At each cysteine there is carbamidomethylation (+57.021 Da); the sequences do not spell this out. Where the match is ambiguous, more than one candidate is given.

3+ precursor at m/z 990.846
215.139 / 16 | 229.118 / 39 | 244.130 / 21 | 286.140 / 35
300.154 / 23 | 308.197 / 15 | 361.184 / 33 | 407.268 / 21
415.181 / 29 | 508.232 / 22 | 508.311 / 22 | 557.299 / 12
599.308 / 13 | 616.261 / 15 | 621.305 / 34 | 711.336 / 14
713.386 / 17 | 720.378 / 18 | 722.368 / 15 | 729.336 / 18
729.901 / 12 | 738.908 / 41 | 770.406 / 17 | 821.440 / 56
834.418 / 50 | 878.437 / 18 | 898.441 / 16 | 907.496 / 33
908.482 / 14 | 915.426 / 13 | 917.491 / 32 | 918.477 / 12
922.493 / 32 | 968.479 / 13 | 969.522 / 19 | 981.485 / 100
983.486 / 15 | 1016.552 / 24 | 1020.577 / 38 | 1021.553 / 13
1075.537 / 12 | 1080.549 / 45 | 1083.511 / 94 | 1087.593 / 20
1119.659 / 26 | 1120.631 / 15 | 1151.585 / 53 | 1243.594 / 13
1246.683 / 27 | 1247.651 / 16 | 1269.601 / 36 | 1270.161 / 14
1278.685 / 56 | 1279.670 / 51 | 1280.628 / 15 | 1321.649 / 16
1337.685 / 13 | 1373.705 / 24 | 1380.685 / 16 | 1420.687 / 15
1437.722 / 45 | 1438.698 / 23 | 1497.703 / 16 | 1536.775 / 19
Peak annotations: 229.118 = b2; 286.140 = b3; 300.154 = int. LGE; 308.197 = int. PPL; 361.184 = y3; 407.268 = int. PPLV; 415.181 = b4; 508.311 = int. PPLVT; 621.305 = y5; 720.378 = y6; 722.368 = b7; 821.440 = b8; 834.418 = y7; 922.493 = b9; 981.485 = y8; 1016.552 = y9-CH4SO; 1075.537 = y20^2+; 1080.549 = y9; 1087.593 = y10-CH4SO; 1151.585 = y10; 1246.683 = y24-CH4SO^2+; 1270.161 = y24-NH3^2+; 1278.685 = y24^2+; 1279.670 = y11; 1321.649 = b13; 1380.685 = y12; 1420.687 = y13-NH3; 1437.722 = y13; 1536.775 = y14
Interpretation: DLGEPPLVTPSSQIVGTQAVFNVLM(+15.99)GER - 50%; DLGEPPLVTPSSQIVGTQAVFNVIM(+15.99)GER - 50%
These differ only by I and L, which have the same mass.

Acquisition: Digest: trypsin.